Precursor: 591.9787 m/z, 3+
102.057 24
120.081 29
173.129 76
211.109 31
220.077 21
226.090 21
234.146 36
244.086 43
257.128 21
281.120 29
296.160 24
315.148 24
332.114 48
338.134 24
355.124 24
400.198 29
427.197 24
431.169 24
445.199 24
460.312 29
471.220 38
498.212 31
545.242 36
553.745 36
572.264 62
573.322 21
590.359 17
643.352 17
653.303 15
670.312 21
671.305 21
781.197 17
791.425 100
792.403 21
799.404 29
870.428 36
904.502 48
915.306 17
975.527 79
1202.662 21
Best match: SLDQQVQALSDEILSK, 90%
PTMs: none
Error: -0.8 ppm
Intensity explained: 43%
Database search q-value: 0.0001
Annotation: 234.146 -> y2, 460.312 -> y4, 791.425 -> y7, 904.502 -> y8, 975.527 -> y9, 1202.662 -> y11, 572.264 -> b5, 799.404 -> b7, 870.428 -> b8, 173.129 -> a2, 471.220 -> int(DQQV)

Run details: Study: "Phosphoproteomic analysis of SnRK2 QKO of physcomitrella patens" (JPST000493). Phosphopeptide analysis by LC-MS/MS on a TripleTOF 5600; identification with Mascot and label-free quantification with Skyline. Conditions of this sample: organism: Physcomitrella patens. The protease used was trypsin. Instrument used: TripleTOF 5600.